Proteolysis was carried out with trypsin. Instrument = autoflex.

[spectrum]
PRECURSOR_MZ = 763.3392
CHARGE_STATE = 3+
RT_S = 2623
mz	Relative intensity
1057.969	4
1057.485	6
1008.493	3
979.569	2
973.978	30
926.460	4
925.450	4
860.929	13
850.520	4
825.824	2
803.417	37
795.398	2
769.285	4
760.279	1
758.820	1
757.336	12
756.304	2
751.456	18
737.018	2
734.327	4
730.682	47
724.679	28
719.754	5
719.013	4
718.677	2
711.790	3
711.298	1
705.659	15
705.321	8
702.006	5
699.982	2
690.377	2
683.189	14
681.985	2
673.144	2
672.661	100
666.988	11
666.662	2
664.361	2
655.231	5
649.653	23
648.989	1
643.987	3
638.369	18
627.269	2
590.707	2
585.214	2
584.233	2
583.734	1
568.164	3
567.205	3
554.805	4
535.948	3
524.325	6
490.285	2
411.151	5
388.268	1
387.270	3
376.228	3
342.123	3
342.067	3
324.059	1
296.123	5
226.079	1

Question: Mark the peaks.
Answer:
387.27  y3
524.33  y4
638.37  y5
751.46  y6
376.23  y6++
850.52  y7
979.57  y8
490.29  y8++
554.81  y9++
690.38  y11++
803.42  y13++
860.93  y14++
925.45  y15++
973.98  y16++
649.65  y16+++
1057.49  y17++
705.32  y17+++
734.33  y18+++
342.07  b3
568.16  b5
683.19  b6
590.71  b10++
655.23  b11++
719.75  b12++
769.29  b13++
825.82  b14++
1008.49  y17-H3PO4++
324.06  b3-H2O
585.21  b6-H3PO4
760.28  b13-H2O++
730.68  precursor-H3PO4+++
757.34  precursor-H2O+++
627.27  int(PERDE)
705.66  y17+++ 13C

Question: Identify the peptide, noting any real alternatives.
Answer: SSS(ph)PEDPERDEEVLNHVLR - 0.95